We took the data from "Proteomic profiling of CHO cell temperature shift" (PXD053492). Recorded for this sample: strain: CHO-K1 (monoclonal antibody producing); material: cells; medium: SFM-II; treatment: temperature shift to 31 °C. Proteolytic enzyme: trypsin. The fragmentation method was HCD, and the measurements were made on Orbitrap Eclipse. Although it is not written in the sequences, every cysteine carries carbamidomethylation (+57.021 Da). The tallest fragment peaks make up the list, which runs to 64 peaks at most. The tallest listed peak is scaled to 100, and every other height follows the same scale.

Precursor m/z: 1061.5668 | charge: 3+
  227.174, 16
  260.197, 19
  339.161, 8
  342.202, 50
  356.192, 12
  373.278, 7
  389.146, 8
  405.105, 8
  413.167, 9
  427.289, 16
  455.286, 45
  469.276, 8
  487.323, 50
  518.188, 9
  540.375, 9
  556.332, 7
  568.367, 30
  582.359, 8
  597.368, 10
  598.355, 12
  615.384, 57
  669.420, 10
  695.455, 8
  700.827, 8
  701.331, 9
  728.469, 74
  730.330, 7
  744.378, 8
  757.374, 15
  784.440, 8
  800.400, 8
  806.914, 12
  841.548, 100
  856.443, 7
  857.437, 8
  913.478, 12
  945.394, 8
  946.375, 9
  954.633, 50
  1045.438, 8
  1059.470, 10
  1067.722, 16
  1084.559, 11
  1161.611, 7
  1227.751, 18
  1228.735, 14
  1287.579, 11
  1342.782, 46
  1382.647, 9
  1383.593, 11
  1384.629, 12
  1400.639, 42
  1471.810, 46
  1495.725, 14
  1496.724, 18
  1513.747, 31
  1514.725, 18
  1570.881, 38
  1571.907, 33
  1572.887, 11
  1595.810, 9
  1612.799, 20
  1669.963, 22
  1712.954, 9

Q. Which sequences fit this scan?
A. LLDIITDEGNSDGGIVVEDCLILLQNLLK
Probability: 99%
Lower-ranked matches: none close

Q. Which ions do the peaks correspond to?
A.
y7	841.548
y6	728.469
y5	615.384
y4	487.323
y8	954.633
b3	342.202
y12	1471.810
y11	1342.782
b4	455.286
b14	1400.639
y13	1570.881
b15	1513.747
b5	568.367
y14	1669.963
b16	1612.799
y2	260.197
b15-NH3	1496.724
y10	1227.751
y9	1067.722
a4	427.289
b2	227.174
b15-H2O	1495.725
b8	913.478
y5-NH3	598.355
int(LQN)	356.192
b10	1084.559
b6	669.420
int(EDCL)	518.188
b14-H2O	1382.647
b16-NH3	1595.810
a5	540.375
int(LLQN)	469.276
int(EDC)	405.105
int(DCL)	389.146
b7	784.440
y3	373.278

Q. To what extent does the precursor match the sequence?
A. The calculated m/z equals 1061.5670; accordingly, the error equals -0.2 ppm.

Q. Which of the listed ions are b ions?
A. b2, b3, b4, b5, b6, b7, b8, b10, b14, b15 and b16.